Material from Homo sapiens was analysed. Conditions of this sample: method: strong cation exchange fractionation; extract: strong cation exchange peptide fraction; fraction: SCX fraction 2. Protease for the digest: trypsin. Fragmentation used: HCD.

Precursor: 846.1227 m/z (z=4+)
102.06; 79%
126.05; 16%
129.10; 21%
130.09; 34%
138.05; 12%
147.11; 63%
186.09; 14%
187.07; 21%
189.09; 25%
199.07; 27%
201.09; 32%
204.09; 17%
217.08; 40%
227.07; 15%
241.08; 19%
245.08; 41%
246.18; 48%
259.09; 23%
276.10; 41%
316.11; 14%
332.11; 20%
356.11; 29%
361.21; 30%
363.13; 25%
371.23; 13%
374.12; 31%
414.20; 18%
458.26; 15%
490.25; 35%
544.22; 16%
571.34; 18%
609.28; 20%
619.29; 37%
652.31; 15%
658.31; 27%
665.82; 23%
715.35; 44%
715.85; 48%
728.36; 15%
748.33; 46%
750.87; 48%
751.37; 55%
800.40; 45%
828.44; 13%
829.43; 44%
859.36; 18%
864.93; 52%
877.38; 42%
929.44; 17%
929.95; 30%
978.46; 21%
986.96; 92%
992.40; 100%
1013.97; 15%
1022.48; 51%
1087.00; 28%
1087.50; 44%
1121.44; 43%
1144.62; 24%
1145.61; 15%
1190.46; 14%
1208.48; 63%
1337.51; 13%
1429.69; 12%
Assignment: C[Carbamidomethyl]GSGPVHISGQHLVAVEEDAESEDEEEEDVK isolated at M+1
How sure: 0.90
Molecular formula: C138H214N38O59S
Calculated monoisotopic mass: 3379.4634 Da
Explained intensity: 83%
Peaks accounted for: immonium E (102.06), y1-18 (129.10), y1-17 (130.09), y1 (147.11), int GQ (186.09), int DA (187.07), int ES-28 (189.09), int ES-18 (199.07), int AE (201.09), int ES (217.08), int ED-18 (227.07), int EE-18 (241.08), int ED (245.08), y2 (246.18), int EE (259.09), int EDA (316.11), int SED (332.11), int EED-18 (356.11), y3 (361.21), int EED (374.12), y4 (490.25), b12(2+) (609.28), y5 (619.29), b19(3+) (658.31), b13(2+) (665.82), b14(2+) (715.35), b14(2+)+i (715.85), y6 (748.33), b15(2+) (750.87), b15(2+)+i (751.37), b16(2+) (800.40), y7-18 (859.36), b17(2+) (864.93), y7 (877.38), b18(2+) (929.44), b18(2+)+i (929.95), b19(2+) (986.96), y8 (992.40), b20-17(2+) (1013.97), b20(2+) (1022.48), b21(2+) (1087.00), b21(2+)+i (1087.50), y9 (1121.44), y10-18 (1190.46), y10 (1208.48), y11 (1337.51), b14 (1429.69)